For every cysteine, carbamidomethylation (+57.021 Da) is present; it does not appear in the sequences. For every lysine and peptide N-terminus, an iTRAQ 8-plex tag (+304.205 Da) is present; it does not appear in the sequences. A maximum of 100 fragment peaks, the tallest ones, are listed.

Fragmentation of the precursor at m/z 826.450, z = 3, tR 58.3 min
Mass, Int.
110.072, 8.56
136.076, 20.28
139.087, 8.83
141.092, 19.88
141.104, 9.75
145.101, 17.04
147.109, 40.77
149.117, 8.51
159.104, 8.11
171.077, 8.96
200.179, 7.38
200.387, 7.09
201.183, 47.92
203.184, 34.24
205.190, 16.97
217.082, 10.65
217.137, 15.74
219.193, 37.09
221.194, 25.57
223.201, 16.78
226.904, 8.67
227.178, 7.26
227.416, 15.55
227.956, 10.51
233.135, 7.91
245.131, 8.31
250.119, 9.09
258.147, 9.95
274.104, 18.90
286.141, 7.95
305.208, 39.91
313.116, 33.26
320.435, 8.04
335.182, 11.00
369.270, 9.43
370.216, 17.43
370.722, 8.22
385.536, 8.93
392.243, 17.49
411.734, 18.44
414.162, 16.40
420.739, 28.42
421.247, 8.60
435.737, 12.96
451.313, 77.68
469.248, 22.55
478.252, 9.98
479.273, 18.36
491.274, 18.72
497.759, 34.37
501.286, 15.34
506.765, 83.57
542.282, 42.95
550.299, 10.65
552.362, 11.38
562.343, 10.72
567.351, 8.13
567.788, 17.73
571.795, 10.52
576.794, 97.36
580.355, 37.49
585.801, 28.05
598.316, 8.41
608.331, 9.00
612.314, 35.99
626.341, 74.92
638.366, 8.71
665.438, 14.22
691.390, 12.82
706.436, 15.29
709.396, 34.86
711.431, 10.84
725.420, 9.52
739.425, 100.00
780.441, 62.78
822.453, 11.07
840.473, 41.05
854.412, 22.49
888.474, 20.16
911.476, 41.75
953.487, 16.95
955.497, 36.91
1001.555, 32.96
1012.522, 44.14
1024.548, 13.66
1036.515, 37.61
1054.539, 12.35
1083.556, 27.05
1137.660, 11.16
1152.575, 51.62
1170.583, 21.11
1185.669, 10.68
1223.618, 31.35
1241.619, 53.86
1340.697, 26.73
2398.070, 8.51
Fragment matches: 451.313 is y1, 580.355 is y2, 709.396 is y3, 780.441 is y4, 911.476 is y5, 1024.548 is y6, 1137.660 is y7, 392.243 is b1, 479.273 is b2, 626.341 is b3, 739.425 is b4, 840.473 is b5, 955.497 is b6, 1012.522 is b7, 1083.556 is b8, 1170.583 is b9, 1241.619 is b10, 1340.697 is b11, 562.343 is y2-H2O, 691.390 is y3-H2O, 608.331 is b3-H2O, 822.453 is b5-H2O, 1152.575 is b9-H2O, 1223.618 is b10-H2O, 711.431 is a4, 274.104 is internal-TDG, 305.208 is tag ion
Candidate peptides: {"SSFLTDGASAVLIMAEEK": "99%"}
Modifications: only the fixed ones | Molecular formula: C95[13C]14H181N25[15N]2O35S | Explained intensity: 42% | Measured neutral mass: 2476.328 Da

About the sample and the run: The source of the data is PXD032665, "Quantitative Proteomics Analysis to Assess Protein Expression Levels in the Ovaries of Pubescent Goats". Species sampled: Capra hircus. Sample conditions: strain: Anhui white goat; material: ovary; itraq mix: prepubertal and pubertal ovaries. Proteins were digested with trypsin. MS used: Q Exactive HF.